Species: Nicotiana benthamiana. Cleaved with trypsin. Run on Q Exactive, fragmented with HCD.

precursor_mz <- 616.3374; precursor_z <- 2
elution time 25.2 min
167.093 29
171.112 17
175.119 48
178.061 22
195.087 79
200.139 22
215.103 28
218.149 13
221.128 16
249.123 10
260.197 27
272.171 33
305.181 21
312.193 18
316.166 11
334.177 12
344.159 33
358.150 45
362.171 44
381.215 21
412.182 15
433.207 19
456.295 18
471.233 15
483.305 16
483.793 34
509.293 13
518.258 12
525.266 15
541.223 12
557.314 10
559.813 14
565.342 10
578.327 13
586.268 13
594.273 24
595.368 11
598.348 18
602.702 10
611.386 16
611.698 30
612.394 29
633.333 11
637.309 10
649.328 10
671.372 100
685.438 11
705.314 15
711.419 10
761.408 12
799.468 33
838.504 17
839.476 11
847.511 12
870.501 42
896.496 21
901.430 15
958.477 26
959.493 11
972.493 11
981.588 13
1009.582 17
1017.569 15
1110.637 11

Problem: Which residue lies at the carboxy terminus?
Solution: K, lysine.

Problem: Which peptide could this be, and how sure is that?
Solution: [Acetyl]-ATFAKPENALK
How sure: very high

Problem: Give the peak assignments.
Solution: 671.372 y6, 362.171 b3, 870.501 y8, 344.159 b3-H2O, 799.468 y7, 215.103 b2, 260.197 y2, 433.207 b4, 412.182 PENA internal, 525.266 PENAL internal, 1017.569 y9, 559.813 y10++, 509.293 y9++, 334.177 a3

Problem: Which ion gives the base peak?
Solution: Identity of m/z 671.372: y6 - the last 6 residues (PENALK), charge 1+.